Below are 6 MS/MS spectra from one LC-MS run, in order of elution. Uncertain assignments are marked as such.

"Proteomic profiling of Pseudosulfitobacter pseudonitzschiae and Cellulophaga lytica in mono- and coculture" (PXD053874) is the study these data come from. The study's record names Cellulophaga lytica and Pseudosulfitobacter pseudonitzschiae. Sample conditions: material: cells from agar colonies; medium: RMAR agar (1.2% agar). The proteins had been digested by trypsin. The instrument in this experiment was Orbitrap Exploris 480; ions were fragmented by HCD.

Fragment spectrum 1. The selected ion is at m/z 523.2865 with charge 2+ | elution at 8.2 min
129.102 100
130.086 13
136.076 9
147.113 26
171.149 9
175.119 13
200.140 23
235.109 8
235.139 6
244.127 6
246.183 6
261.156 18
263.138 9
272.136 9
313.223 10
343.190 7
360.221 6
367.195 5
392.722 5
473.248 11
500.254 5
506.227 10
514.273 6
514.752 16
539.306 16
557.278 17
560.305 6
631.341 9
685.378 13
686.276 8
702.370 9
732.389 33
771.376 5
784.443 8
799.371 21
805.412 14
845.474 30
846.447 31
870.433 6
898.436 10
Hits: no confident match
Several fragments fit a peptide of similar m/z: AKITAAEVNK (2+, m/z 522.81): y1 147.113, b2 200.140, y2 261.156, b3 313.223, y3 360.221, y5 560.305, y6 631.341, y7 732.389, y8 845.474

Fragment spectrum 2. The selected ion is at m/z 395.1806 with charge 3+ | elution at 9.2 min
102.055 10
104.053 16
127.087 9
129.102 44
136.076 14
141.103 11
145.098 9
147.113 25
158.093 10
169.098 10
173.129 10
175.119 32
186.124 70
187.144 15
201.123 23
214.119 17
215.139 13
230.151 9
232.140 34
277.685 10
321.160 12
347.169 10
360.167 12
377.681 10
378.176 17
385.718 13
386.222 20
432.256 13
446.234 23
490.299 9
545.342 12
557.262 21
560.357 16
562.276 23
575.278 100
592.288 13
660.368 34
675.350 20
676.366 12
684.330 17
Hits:
1) ATGAGMMDC[+71.0371]KK | 0.35
Labelled peaks:
y1-18 129.102
y1 147.113
M immonium 104.053
a2 145.098

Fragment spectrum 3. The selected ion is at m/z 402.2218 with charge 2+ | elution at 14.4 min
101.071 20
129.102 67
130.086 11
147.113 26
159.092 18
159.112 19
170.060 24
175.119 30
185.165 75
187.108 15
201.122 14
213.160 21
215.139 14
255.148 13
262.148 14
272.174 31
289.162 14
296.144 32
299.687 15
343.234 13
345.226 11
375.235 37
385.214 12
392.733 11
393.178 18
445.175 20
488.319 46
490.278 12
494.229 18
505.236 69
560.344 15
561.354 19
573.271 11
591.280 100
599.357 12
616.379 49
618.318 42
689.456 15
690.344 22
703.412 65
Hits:
1) IVPTMDK | 0.90
Labelled peaks:
y5 591.280
a2 185.165
y1-18 129.102
y5^2 296.144
y1 147.113
y6 690.344
b2 213.160
internal PTMD 445.175
y4 494.229
y3 393.178
y5-18 573.271
y1-17 130.086
Likely also present: VSQILSR (2+, m/z 401.74): y1 175.119, b2 187.108, y2 262.148, y3 375.235, y4 488.319, y5 616.379, y6 703.412

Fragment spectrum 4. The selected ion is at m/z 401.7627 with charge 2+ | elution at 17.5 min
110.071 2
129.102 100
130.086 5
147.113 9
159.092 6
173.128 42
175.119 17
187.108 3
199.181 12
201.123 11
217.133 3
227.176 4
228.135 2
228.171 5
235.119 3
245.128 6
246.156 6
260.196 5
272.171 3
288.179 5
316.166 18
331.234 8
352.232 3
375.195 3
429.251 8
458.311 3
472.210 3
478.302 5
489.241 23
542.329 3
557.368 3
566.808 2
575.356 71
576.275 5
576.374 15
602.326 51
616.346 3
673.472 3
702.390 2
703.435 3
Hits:
1) VKPFALK | 0.95
Labelled peaks:
y1-18 129.102
y5 575.356
internal PFA 316.166
y1 147.113
y3 331.234
internal PFAL 429.251
y5^2 288.179
y2 260.196
y1-17 130.086
y4 478.302
b2 228.171
y6^2 352.232
b5^2 272.171
b4-17^2 228.135

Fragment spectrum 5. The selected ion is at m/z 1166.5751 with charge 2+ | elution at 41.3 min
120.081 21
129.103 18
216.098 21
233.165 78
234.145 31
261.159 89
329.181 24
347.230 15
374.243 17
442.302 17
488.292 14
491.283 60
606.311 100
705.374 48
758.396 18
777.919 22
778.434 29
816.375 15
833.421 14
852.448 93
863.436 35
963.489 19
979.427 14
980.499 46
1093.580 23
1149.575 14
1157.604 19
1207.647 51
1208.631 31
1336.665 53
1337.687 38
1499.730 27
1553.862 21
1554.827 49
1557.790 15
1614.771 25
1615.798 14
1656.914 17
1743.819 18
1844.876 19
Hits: no confident match

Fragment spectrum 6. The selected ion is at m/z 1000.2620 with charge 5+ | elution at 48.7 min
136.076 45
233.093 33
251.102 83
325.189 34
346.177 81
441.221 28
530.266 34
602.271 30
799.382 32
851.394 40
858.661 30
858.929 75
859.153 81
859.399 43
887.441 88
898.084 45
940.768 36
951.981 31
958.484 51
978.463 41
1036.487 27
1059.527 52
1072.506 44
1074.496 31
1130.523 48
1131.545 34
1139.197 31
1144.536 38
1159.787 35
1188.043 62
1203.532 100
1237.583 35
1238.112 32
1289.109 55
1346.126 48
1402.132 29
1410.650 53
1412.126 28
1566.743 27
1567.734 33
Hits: unknown